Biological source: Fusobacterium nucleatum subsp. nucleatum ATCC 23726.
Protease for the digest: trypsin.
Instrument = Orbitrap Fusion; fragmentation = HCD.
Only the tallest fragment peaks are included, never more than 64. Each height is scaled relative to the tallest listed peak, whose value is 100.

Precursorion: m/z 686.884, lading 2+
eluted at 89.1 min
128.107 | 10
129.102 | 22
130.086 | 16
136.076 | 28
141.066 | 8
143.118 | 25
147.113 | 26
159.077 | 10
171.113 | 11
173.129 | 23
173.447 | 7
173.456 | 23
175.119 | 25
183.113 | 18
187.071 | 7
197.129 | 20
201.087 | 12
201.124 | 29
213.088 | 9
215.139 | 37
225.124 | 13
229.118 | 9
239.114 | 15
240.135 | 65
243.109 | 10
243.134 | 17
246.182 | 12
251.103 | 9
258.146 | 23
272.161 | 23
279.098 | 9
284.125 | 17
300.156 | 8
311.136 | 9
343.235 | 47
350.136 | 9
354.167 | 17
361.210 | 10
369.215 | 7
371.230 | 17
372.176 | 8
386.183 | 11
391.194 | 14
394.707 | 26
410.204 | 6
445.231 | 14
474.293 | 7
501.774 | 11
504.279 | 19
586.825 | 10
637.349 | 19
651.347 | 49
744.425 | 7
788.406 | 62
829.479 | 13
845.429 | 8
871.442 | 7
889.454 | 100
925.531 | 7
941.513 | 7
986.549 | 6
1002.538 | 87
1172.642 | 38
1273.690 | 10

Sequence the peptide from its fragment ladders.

The precursor m/z of 686.884 at charge 2+ translates to a neutral mass of 1371.753 Da.

y series, C-terminal end first, starting from the mass of water plus a proton (19.018):
y1 175.119: +156.101 = R
y3 391.194: +216.075 = possibly D + T, or E + S
y4 504.279: +113.085 = L/I
y5 651.347: +147.068 = F
y6 788.406: +137.059 = H
y7 889.454: +101.048 = T
y8 1002.538: +113.084 = L/I
y10 1172.642: +170.104 = possibly A + V, or G + L/I
y11 1273.690: +101.048 = T
The last y ion falls 99.07 short of MH+, which corresponds to V

b series, reading in from the N-terminus, initial value a proton (1.007):
b2 201.124: +200.117 = possibly L/I + S, or T + V
b3 258.146: +57.022 = G
b4 371.230: +113.084 = L/I

Reading, N- to C-terminus: VTGLLTHFL{216.075}R (unresolved stretches are given as masses). Any L could be I.

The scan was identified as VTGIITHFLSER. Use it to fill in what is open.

The gap of 216.075 is SE, calculated 216.075.
Peptide mass: 1371.751 Da (calculated).

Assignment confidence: secure, 99%
What each peak is: int. TG-H2O 141.066; int. GI-CO 143.118; int. TG 159.077; int. GI 171.113; a2 173.129; y1 175.119; b2-H2O 183.113; int. IT-H2O 197.129; b2 201.124; int. IT 215.139; int. TH 239.114; b3-H2O 240.135; b3 258.146; int. TGI 272.161; a4 343.235; b4 371.230; int. THF 386.183; y3 391.194; y6^2 394.707; y7^2 445.231; y8^2 501.774; y4 504.279; y10^2 586.825; y11^2 637.349; y5 651.347; y6 788.406; y7-H2O 871.442; y7 889.454; y8 1002.538; y10 1172.642; y11 1273.690